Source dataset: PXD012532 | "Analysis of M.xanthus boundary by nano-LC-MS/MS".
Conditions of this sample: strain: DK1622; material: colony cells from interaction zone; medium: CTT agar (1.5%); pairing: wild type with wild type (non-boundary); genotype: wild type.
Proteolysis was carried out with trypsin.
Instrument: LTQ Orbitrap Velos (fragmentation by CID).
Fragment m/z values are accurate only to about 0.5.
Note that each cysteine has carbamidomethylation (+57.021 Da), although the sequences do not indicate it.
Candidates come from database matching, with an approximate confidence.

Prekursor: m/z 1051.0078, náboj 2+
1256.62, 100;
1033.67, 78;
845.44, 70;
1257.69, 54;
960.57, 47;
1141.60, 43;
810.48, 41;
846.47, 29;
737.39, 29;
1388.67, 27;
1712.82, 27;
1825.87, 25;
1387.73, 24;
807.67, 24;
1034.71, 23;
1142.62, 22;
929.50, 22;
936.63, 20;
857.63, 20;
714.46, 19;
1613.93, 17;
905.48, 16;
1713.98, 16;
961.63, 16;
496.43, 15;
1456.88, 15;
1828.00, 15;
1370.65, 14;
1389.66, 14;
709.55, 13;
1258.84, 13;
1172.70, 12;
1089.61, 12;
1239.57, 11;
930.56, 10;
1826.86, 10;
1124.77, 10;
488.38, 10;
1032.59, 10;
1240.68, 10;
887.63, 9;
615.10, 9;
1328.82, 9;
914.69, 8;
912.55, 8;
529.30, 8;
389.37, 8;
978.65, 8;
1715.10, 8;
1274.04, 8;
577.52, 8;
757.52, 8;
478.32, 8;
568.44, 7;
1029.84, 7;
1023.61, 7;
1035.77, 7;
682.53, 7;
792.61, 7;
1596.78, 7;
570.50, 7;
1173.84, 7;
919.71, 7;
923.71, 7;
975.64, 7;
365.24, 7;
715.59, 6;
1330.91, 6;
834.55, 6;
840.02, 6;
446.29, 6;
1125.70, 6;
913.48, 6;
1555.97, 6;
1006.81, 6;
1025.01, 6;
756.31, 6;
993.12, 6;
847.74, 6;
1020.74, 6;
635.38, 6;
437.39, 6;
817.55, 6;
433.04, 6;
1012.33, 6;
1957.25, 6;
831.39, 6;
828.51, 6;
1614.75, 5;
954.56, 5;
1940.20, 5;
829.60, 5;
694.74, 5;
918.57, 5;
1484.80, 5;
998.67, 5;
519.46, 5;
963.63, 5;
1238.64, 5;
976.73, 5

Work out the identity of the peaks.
{"389.37": "y3", "488.38": "y4", "714.46": "y6", "845.44": "y7", "960.57": "y8", "1172.70": "y10", "1328.82": "y11", "1456.88": "y12", "1555.97": "y13", "929.50": "b8", "1141.60": "b10", "1256.62": "b11", "1387.73": "b12", "1484.80": "b13", "807.67": "b14^2+", "1712.82": "b15", "1825.87": "b16", "828.51": "y7-NH3", "529.30": "b5-NH3", "756.31": "b7-NH3", "912.55": "b8-NH3", "1238.64": "b11-H2O", "1239.57": "b11-NH3", "1370.65": "b12-NH3", "1596.78": "b14-NH3", "998.67": "a9", "715.59": "y6 isotope", "846.47": "y7 isotope", "913.48": "b8-NH3 isotope", "930.56": "b8 isotope", "961.63": "y8 isotope", "1142.62": "b10 isotope", "1173.84": "y10 isotope", "1240.68": "b11-NH3 isotope", "1257.69": "b11 isotope", "1713.98": "b15 isotope", "1826.86": "b16 isotope"}

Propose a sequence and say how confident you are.
* CNTGLVQRPDDMPEVIEK	0.99

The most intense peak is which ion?
The peak at m/z 1256.62 is assigned to b11, which represents the first 11 residues (CNTGLVQRPDD), charge 1+.